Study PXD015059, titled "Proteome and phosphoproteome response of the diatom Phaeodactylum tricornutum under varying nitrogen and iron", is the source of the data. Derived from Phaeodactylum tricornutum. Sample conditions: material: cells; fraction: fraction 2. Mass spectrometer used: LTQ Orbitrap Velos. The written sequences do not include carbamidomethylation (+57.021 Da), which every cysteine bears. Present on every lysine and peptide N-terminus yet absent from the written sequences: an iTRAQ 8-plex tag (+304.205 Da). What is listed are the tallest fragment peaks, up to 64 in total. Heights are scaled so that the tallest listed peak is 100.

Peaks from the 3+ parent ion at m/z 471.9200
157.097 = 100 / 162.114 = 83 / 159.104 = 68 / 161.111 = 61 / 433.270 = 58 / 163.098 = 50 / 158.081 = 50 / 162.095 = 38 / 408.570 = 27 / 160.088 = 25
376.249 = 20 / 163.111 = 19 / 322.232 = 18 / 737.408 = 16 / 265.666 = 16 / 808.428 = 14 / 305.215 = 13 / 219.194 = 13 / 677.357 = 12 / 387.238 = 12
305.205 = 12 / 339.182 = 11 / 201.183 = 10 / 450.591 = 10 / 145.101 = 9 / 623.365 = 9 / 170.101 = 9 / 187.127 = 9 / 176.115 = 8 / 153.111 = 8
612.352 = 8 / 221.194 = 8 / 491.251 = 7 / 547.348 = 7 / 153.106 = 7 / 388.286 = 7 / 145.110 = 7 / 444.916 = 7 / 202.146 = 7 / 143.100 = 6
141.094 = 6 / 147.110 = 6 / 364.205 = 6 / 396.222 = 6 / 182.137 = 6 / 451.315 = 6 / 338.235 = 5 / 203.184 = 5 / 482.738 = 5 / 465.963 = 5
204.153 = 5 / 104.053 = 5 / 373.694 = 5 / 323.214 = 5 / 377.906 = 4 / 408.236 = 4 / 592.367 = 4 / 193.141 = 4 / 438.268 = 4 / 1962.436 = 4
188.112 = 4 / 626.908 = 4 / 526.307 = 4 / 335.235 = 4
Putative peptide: none found
Neutral mass: 1412.738 Da